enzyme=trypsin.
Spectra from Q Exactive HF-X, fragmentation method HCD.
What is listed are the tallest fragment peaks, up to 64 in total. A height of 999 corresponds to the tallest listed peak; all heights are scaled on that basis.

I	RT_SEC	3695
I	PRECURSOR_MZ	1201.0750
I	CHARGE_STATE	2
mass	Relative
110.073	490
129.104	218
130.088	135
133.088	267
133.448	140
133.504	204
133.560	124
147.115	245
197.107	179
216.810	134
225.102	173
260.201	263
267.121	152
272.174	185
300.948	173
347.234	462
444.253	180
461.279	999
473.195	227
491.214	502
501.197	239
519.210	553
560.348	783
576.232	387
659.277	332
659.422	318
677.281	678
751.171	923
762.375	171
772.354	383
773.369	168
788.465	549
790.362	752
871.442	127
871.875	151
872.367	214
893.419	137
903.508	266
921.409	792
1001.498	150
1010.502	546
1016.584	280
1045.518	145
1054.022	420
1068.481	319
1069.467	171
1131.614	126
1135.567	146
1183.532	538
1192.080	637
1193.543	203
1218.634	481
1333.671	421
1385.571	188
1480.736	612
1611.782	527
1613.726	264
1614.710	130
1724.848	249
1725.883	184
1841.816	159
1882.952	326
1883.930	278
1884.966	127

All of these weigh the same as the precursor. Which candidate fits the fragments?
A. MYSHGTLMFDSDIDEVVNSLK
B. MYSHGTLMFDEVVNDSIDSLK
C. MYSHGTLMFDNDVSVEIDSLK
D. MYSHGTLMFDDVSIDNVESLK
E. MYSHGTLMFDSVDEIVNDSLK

Option A: MYSHGTLMFDSDIDEVVNSLK. Number of matched b and y ions: 19 for A, 16 for B, 16 for C, 16 for D and 17 for E.

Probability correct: 0.99
Peak labels: 147.115: y1, 260.201: y2, 347.234: y3, 461.279: y4, 560.348: y5, 659.422: y6, 788.465: y7, 1016.584: y9, 1131.614: y10, 1218.634: y11, 1333.671: y12, 1480.736: y13, 1611.782: y14, 1882.952: y17, 1010.502: y18^2, 1054.022: y19^2, 519.210: b4, 576.232: b5, 677.281: b6, 790.362: b7, 921.409: b8, 1068.481: b9, 1385.571: b12, 871.875: b15^2, 1841.816: b16, 129.104: y1-H2O, 130.088: y1-NH3, 444.253: y4-NH3, 1001.498: y18-H2O^2, 501.197: b4-H2O, 772.354: b7-H2O, 267.121: a2, 491.214: a4, 762.375: a7, 893.419: a8, 197.107: int. SH-CO, 225.102: int. SH, 473.195: int. DIDE, 110.073: imm H